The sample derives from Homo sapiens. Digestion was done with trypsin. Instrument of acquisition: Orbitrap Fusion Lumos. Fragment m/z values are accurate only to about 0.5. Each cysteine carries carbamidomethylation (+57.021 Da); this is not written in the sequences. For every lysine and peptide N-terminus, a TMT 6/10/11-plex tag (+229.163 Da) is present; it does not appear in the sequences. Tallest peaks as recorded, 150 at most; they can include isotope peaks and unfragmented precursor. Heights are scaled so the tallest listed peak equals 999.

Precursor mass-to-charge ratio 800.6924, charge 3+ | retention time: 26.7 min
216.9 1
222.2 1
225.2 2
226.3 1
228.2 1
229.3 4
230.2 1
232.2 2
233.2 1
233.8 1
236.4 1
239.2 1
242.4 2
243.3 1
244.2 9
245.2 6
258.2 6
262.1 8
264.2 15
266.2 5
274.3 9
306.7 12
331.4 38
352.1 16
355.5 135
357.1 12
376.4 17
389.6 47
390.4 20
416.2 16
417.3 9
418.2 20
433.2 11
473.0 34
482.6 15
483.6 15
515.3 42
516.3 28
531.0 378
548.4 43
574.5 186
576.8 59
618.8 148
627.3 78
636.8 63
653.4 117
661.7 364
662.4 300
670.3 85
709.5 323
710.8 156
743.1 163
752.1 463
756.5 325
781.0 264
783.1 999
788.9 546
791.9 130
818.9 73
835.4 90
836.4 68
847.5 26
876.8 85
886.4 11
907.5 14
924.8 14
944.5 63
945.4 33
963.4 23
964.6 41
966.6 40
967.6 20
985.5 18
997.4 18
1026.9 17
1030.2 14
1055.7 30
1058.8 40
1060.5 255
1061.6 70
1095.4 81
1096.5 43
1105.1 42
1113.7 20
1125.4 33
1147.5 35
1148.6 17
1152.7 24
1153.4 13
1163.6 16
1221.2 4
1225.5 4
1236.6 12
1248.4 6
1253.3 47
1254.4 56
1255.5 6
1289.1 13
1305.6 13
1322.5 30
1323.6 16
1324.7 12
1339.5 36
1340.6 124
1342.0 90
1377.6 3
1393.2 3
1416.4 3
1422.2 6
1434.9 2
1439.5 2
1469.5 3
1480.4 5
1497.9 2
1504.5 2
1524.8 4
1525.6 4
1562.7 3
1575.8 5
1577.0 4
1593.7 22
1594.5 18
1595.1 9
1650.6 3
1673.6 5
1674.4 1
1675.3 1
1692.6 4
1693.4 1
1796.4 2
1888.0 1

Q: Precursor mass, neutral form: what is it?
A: A neutral mass of 2399.055 Da follows from (m/z − 1.00728) × 3.

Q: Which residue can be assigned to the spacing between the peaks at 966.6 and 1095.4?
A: A residue mass of 129.0, that of glutamate (E), matches the observed gap of 128.8.

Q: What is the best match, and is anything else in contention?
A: EAFEEMEGTSPSS[+79.9663]PPPSGVR
Probability correct: 95%

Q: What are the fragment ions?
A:
y7²⁺: 355.5
y8-H3PO4²⁺: 389.6
y5: 515.3
y10²⁺: 531.0
y11²⁺: 574.5
y13²⁺: 653.4
b10-H2O²⁺: 661.7
y7: 709.5
b11-H2O²⁺ or b11-NH3²⁺: 710.8
y15²⁺: 783.1
b5: 835.4
y9: 963.4
b6: 966.6
b6+i: 967.6
y10: 1060.5
y10+i: 1061.6
b7: 1095.4
b7+i: 1096.5
b19²⁺: 1113.7
y11: 1147.5
y11+i: 1148.6
b8: 1152.7
b10: 1340.6
b13-H3PO4: 1593.7

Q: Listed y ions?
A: y5, y7, y9, y10, y11, y13 and y15.